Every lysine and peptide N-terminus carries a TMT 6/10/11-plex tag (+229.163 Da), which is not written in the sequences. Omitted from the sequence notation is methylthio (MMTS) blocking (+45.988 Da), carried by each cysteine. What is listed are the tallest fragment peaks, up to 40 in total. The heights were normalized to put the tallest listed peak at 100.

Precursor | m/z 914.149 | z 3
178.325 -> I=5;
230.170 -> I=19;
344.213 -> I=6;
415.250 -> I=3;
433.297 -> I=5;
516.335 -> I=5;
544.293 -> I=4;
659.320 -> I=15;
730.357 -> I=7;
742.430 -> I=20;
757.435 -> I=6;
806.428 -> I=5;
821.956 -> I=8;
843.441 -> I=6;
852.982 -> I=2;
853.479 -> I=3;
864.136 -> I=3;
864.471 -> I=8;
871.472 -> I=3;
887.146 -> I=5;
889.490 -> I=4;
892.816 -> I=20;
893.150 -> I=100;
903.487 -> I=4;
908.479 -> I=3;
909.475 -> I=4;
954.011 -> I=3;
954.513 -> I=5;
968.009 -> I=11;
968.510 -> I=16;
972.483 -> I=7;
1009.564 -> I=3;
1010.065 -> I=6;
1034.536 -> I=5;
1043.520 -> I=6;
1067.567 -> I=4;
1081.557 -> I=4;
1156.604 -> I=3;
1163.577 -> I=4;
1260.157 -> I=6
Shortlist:
* NAEN(deam)AIEALKEYEPEM(ox)GK [secure]
Modified residues: deamidation on N4 and oxidation on M16; Formula: C111[13C]12H197N24[15N]3O40S; Monoisotopic mass: 2739.4245 Da; Share of listed intensity explained: 53%; Bond coverage: 14 of 17; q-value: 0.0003
Ion assignments: {"230.170": "whole tag", "344.213": "b1", "415.250": "b2", "433.297": "y2", "516.335": "y3-CH4SO", "544.293": "b3", "659.320": "b4", "730.357": "b5", "742.430": "y5-CH4SO", "757.435": "b10^2+", "806.428": "y5", "821.956": "b11^2+", "843.441": "b6", "871.472": "y6-CH4SO", "892.816": "prec-CH4SO^3+", "903.487": "b12^2+", "908.479": "prec-NH3^3+", "968.009": "b13^2+", "968.510": "b13^2+ iso1", "972.483": "b7", "1034.536": "y7-CH4SO", "1043.520": "b8", "1156.604": "b9", "1163.577": "y8-CH4SO"}

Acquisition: The sample comes from Mus musculus. Conditions of this sample: strain: C57BL/6J; material: quadriceps muscle; extract: TiO2 phosphopeptide enrichment (acetyl-lysine flow-through); sex: male; mixed groups: young, aged, aged + Corylin, pooled reference. Digest: trypsin. Data acquired on Orbitrap Fusion Lumos.